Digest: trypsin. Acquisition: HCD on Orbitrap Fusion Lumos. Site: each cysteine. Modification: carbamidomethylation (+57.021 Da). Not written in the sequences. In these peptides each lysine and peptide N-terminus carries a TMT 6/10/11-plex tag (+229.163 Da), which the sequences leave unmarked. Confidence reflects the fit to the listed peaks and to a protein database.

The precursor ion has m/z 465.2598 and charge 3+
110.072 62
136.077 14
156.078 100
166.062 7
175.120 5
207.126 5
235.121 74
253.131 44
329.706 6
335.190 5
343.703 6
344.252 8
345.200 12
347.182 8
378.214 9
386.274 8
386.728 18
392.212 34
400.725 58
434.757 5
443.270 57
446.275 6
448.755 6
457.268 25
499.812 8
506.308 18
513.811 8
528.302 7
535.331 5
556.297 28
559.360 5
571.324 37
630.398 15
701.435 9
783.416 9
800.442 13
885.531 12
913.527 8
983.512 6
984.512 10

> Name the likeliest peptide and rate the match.
RHYNLIDPH
Conf.: 0.99

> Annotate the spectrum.
156.078,y1
235.121,y2-H2O
110.072,imm. H
400.725,b4++
253.131,y2
571.324,b7++
392.212,b4-NH3++
457.268,b5++
506.308,b2-NH3
136.077,imm. Y
800.442,b4
885.531,a5
783.416,b4-NH3
913.527,b5
513.811,b6++
386.274,b1
343.703,b3++
448.755,b5-NH3++
335.190,b3-NH3++